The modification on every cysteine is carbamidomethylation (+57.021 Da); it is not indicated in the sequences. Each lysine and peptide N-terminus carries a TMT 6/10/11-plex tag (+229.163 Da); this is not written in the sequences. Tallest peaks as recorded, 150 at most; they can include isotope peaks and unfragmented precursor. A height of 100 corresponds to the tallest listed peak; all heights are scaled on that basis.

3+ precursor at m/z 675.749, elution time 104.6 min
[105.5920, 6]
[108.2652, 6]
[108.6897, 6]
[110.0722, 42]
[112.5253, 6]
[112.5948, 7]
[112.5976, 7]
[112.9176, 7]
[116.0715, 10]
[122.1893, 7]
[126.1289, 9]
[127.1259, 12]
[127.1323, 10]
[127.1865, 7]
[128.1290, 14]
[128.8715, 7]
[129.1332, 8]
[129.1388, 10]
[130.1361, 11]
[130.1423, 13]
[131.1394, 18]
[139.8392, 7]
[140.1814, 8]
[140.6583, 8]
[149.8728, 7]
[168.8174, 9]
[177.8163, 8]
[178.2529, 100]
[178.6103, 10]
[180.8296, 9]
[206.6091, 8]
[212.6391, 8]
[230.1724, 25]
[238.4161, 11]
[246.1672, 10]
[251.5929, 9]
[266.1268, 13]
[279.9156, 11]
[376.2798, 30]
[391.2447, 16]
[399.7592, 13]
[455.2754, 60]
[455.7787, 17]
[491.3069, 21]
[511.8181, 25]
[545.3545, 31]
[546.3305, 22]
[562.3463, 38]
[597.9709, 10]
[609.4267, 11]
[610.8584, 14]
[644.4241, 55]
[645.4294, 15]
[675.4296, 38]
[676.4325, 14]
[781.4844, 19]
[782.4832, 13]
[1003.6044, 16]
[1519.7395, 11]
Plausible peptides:
* TLTVHQLSQLLADK | 0.99
Molecular formula: C85[13C]8H159N21[15N]2O26 | Calculated mass: 2024.2036 Da | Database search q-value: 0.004 | Source protein: Glutamyl-tRNA(Gln) amidotransferase subunit A (gatA, B8FXM3) | Residues: 5-18 | Species: Desulfitobacterium hafniense | Peptide ends: one end was not made by the enzyme | Stretches of unproven order: T1-T3, S8-L11
Peak labels: 376.2798 y1 | 491.3069 y2 | 562.3463 y3 | 1003.6044 y7 | 545.3545 b3 | 644.4241 b4 | 781.4844 b5 | 391.2447 b5^2 | 455.2754 b6^2 | 511.8181 b7^2 | 546.3305 b8-H2O^2 | 266.1268 int. HQ | 110.0722 imm. H | 230.1724 cleaved tag | 126.1289 tag reporter | 127.1259 tag reporter | 127.1323 tag reporter | 128.1290 tag reporter | 129.1332 tag reporter | 129.1388 tag reporter | 130.1361 tag reporter | 130.1423 tag reporter | 131.1394 tag reporter | 455.7787 b6^2 13C | 645.4294 b4 13C | 782.4832 b5 13C

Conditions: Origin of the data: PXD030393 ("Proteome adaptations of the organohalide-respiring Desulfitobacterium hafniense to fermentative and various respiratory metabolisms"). The sample originates from Desulfitobacterium hafniense DCB-2. Recorded for this sample: strain: DCB-2; material: cells; extract: OFF-Gel peptide fraction; fraction: 09. The digestion used trypsin. Fragment spectra were generated by HCD and measured on Orbitrap Fusion Lumos.